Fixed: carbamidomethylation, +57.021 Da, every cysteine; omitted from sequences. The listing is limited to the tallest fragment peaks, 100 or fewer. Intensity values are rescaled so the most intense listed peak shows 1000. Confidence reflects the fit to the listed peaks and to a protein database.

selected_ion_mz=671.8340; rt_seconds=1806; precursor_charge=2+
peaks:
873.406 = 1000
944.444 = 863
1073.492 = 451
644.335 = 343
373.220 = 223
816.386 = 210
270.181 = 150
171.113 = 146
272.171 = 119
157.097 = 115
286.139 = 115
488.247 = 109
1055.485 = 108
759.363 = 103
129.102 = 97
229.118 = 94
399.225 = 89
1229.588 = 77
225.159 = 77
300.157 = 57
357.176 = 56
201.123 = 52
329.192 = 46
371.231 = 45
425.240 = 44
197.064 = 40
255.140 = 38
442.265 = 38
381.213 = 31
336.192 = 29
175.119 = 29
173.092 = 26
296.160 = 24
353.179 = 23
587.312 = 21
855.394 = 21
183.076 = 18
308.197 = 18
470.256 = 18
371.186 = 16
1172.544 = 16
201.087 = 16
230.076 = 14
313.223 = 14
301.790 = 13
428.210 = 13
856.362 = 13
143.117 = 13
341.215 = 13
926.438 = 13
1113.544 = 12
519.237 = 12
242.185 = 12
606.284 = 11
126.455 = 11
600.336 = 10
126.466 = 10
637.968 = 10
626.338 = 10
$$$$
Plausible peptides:
#1 LGVEAGGDGVDTPR: near certain, 99%
Modified residues: none
Calculated mass: 1341.6525 Da
Precursor mass error: +0.7 ppm
Explained intensity: 91%
Backbone bonds with an ion: 13 of 13
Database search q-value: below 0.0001
Protein match: Tryptophan synthase (SMACR_08139, A0A8S8ZDN7)
Position in protein: 558-571
Species: Sordaria macrospora
Precursor neutral mass: 1341.653 Da
Cleavage: one end was not made by the enzyme
Residues whose order the peaks leave open: none
Identified fragments:
873.41: y9
944.44: y10
1073.49: y11
644.34: y6
373.22: y3
816.39: y8
270.18: b3
171.11: b2
272.17: y2
157.10: internal-GV
286.14: internal-GVE
488.25: y4
1055.49: y11-H2O
759.36: y7
129.10: internal-GV-CO
229.12: internal-VE
399.23: b4
1229.59: y13
300.16: internal-VEA
357.18: internal-GVEA
201.12: internal-VE-CO
371.23: a4
442.27: a5
381.21: b4-H2O
175.12: y1
173.09: internal-EA-CO
587.31: y5
855.39: y9-H2O
183.08: internal-EA-H2O
470.26: b5
1172.54: y12
201.09: internal-EA
230.08: internal-GGD
143.12: a2
926.44: y10-H2O
242.19: a3
606.28: y13-H2O 2+

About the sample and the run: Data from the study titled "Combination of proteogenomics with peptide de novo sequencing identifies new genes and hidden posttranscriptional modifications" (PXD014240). Sample organism: Sordaria macrospora. Sample details: strain: R19027 (wild type); genotype: wild type; genome: PRJNA391581; material: mycelium; time: 7 days; medium: BMM liquid medium; method: trypsin digestion, pH 8. Proteins were subjected to digestion with trypsin.